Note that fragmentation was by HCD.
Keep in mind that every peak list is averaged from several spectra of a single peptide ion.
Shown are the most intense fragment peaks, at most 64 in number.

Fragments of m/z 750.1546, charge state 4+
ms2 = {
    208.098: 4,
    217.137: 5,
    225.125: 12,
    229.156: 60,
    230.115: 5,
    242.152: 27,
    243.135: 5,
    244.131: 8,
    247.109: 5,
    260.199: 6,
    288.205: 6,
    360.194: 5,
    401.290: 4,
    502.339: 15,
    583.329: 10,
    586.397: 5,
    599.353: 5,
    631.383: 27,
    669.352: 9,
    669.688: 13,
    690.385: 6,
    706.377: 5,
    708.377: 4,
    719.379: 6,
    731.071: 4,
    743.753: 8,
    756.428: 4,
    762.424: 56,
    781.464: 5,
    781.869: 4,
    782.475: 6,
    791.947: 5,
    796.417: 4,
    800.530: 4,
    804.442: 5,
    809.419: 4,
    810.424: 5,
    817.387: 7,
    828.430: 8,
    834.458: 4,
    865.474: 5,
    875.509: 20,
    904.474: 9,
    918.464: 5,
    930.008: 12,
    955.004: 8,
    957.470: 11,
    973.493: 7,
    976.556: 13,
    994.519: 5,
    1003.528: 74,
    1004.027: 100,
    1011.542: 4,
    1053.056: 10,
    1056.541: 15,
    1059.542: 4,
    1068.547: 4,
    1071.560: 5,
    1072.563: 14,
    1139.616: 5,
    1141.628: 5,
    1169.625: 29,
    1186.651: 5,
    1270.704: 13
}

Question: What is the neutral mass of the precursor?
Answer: 2996.589 Da, the result of (m/z minus 1.00728) times 4.

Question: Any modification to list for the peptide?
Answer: No, there is none to report.

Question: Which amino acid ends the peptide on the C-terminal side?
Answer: Arginine [R].

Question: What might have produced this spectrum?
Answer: RELSINDEVIKLTAFEYTIMETLIR
Chance of being right: 99%
Not ruled out: none in contention

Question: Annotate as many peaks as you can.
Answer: 288.205 [y2] | 401.290 [y3] | 502.339 [y4] | 599.353 [b5] | 631.383 [y5] | 708.377 [y11++] | 756.428 [b13++] | 762.424 [y6] | 791.947 [b14++] | 810.424 [b7-H2O] | 828.430 [b7] | 875.509 [y7] | 930.008 [b16++] | 957.470 [b8] | 976.556 [y8] | 1011.542 [b17++] | 1053.056 [b18-H2O++] | 1056.541 [b9] | 1139.616 [y9] | 1141.628 [a10] | 1169.625 [b10]

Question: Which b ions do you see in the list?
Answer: b5, b7, b8, b9, b10, b13, b14, b16 and b17.

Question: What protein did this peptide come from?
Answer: Transcriptional regulatory protein PhoP (phoP, P23836), residues 139 to 163.

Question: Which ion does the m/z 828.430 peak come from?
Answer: The annotation at m/z 828.430 is b7, which stands for the first 7 residues (RELSIND), charge 1+.

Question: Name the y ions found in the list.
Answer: y2, y3, y4, y5, y6, y7, y8, y9 and y11.